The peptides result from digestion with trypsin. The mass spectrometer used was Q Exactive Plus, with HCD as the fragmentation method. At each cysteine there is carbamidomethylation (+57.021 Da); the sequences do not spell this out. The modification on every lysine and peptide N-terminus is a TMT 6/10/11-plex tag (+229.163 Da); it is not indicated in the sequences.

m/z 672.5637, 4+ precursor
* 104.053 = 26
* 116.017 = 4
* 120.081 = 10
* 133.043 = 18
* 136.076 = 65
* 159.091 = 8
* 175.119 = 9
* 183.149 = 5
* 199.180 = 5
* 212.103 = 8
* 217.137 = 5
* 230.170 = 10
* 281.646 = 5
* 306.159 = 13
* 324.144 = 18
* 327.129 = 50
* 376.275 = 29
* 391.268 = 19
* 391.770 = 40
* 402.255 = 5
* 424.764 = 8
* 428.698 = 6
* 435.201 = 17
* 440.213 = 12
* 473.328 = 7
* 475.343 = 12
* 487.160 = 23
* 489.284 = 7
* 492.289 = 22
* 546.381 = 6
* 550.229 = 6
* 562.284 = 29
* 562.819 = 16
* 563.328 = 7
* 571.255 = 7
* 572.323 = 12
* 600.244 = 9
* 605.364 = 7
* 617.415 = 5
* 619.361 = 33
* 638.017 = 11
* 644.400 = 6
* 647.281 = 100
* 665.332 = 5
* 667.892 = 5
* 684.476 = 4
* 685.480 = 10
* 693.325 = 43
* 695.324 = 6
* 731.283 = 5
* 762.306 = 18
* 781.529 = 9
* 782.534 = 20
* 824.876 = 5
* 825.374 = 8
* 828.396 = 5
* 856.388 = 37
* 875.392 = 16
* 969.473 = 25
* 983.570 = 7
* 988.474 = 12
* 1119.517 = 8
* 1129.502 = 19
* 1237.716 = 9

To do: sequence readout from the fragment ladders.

At charge 4+, a precursor m/z of 672.5637 gives a neutral mass of 2686.226 Da.

We read the y series from the C-terminus, starting from water plus a proton (19.018):
y1 175.119: +156.101 = R
y2 306.159: +131.040 = M
y3 435.201: +129.042 = E
y4 550.229: +115.028 = D
y5 647.281: +97.052 = P
y6 762.306: +115.025 = D
y7 875.392: +113.086 = L/I
y8 988.474: +113.082 = L/I
y9 1119.517: +131.043 = M
Delta (MH+ - last y): 1567.72 = unidentified residues

Beginning at a proton (1.007), read the b ions from the N-terminus:
b2 402.255: +401.248 = a gap that fits A + T, after taking off the terminal +229.16 (order open)
b3 562.284: +160.029 = C(+57.02)
b4 693.325: +131.041 = M
b5 856.388: +163.063 = Y
b6 969.473: +113.085 = L/I
b7 1129.502: +160.029 = C(+57.02)

From b 1129.502, y 1119.517 and the neutral mass: 439.22 = unidentified residues

Partial sequence: {401.248}CMYLC{439.22}MLLDPDEMR. Any L could be I.

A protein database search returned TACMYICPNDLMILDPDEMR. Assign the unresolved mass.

Gap 401.248 -> (tmt)-TA (401.248)
Gap 439.22 -> PNDL (439.207)
Whole peptide: calculated 2686.214 Da, measured 2686.226.

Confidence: confident
Peak identities:
M immonium 104.053
C(cam) immonium 133.043
Y immonium 136.076
y1 175.119
int. PN 212.103
tag ion 230.170
y2 306.159
y5++ 324.144
int. PND 327.129
b2 402.255
y3 435.201
int. PNDL 440.213
int. CPND 487.160
y4 550.229
b3 562.284
int. PNDLM 571.255
y5 647.281
a4 665.332
b4 693.325
y6 762.306
a5 828.396
b5 856.388
y7 875.392
b6 969.473
y8 988.474
y9 1119.517
b7 1129.502